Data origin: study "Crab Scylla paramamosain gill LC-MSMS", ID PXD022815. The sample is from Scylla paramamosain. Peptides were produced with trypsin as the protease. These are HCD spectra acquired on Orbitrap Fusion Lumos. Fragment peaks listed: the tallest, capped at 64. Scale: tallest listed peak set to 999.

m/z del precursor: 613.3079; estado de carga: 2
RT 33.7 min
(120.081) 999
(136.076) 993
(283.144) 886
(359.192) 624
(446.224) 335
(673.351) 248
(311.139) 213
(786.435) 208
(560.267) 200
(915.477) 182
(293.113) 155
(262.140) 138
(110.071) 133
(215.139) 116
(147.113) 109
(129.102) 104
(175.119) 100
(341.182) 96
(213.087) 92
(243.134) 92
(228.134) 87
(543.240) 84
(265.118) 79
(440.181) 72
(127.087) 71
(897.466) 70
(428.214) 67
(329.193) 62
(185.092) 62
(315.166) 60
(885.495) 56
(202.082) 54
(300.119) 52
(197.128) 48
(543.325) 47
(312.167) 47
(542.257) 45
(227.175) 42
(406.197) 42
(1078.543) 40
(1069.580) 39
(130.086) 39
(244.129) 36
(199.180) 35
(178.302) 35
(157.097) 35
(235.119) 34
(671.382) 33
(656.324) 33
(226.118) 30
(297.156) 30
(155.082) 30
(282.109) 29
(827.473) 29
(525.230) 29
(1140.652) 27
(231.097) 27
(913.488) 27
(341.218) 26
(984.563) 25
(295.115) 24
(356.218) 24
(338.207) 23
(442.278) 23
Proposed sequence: FYEILNSPDK 99%
PTMs: none | Backbone bonds with an ion: 9 of 9 | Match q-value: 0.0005 | Neutral mass: 1224.601 Da | Peptide ends: one end was not made by the enzyme
Annotation:
imm(F)	120.081
y1-18	129.102
y1-17	130.086
imm(Y)	136.076
y1	147.113
int. SP-28	157.097
int. SP	185.092
int. IL-28	199.180
int. NS	202.082
int. PD	213.087
int. EI-28	215.139
int. IL	227.175
int. LN	228.134
int. EI	243.134
y2-18	244.129
y2	262.140
int. YE-28	265.118
int. SPD-18	282.109
a2	283.144
int. YE	293.113
int. LNS-18	297.156
int. SPD	300.119
b2	311.139
int. LNS	315.166
int. EIL-18	338.207
y3-18	341.182
int. ILN	341.218
int. EIL	356.218
y3	359.192
int. YEI	406.197
y4-18	428.214
b3	440.181
y4	446.224
y5-18	542.257
y5-17	543.240
y5	560.267
y6-17	656.324
y6	673.351
y7	786.435
y8-18	897.466
y8	915.477
y9	1078.543